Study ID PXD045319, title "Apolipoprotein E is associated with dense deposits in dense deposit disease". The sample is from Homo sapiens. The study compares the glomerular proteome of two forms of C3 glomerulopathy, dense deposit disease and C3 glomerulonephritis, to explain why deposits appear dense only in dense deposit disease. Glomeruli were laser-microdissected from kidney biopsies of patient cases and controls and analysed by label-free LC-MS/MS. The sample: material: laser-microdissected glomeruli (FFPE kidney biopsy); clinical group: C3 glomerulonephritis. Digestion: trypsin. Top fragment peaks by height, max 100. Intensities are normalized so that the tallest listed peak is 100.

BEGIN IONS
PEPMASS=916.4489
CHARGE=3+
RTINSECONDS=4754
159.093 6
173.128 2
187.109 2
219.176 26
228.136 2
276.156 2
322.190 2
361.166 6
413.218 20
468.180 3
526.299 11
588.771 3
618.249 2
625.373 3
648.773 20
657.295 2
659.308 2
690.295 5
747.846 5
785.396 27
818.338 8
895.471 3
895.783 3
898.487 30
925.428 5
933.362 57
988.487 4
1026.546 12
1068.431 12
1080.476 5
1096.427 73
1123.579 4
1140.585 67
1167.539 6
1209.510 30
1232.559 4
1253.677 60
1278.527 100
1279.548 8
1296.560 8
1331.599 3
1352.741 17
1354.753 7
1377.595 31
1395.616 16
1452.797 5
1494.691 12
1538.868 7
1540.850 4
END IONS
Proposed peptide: [Carbamidomethyl]-RM[Oxidation]PC[Carbamidomethyl]AEDYLSVVLNQLC[Carbamidomethyl]VLHEK
Assignment confidence: likely
Precursor neutral mass: 2746.325 Da
Peak labels:
187.109 internal SV
228.136 internal LN
276.156 y2
361.166 b2
413.218 y3
526.299 y4
618.249 b4
625.373 y5
648.773 b10++
747.846 b12++
785.396 y6
818.338 b6
898.487 y7
925.428 b15++
933.362 b7
1026.546 y8
1068.431 a8
1096.427 b8
1123.579 y9-NH3
1140.585 y9
1209.510 b9
1253.677 y10
1278.527 b10-H2O
1296.560 b10
1352.741 y11
1377.595 b11-H2O
1395.616 b11
1494.691 b12
1538.868 y13